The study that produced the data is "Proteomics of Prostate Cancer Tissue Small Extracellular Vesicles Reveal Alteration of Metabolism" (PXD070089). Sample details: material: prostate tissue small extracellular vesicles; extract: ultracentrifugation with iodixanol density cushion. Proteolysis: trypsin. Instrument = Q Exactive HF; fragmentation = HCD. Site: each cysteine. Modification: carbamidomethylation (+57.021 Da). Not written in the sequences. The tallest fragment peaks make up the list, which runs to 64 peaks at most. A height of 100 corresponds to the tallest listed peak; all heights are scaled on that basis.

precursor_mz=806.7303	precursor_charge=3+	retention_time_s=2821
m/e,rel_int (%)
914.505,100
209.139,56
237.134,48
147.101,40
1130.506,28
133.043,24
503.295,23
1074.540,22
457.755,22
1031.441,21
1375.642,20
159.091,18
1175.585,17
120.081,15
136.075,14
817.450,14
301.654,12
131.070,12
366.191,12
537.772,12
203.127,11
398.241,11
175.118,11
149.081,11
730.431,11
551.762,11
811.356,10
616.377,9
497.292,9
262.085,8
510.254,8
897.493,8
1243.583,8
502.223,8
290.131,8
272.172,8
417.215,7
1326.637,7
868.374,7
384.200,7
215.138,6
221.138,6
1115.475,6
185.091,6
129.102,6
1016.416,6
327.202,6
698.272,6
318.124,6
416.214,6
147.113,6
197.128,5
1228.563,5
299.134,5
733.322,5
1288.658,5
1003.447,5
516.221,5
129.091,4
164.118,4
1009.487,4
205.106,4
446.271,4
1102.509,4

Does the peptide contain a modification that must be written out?
No modifications to list.

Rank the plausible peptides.
MWNEHLGYVLTCPSNLGTGLR
Posterior probability: 0.99

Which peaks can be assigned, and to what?
y1 = 175.118 | y4 = 446.271 | y5 = 503.295 | y6 = 616.377 | y7 = 730.431 | y8 = 817.450 | y9 = 914.505 | y9++ = 457.755 | y10 = 1074.540 | y10++ = 537.772 | y11 = 1175.585 | y12 = 1288.658 | b2 = 318.124 | b5 = 698.272 | b6 = 811.356 | b7 = 868.374 | b8 = 1031.441 | b8++ = 516.221 | b9 = 1130.506 | b10 = 1243.583 | b11-H2O = 1326.637 | a2 = 290.131 | a8 = 1003.447 | a9 = 1102.509 | int. PS = 185.091 | int. LT-H2O = 197.128 | int. LT = 215.138 | int. TC = 262.085 | int. PSN = 299.134 | imm. C(cam) = 133.043 | imm. Y = 136.075 | imm. W = 159.091

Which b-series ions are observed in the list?
b2, b5, b6, b7, b8, b9 and b10.

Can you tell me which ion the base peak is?
m/z 914.505, ion y9, the last 9 residues (PSNLGTGLR), charge 1+.

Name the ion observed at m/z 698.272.
Ion: b5. m/z: 698.272. Corresponds to the first 5 residues (MWNEH), charge 1+.

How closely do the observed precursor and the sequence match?
Since the calculated m/z is 806.7280, the error works out to +2.9 ppm.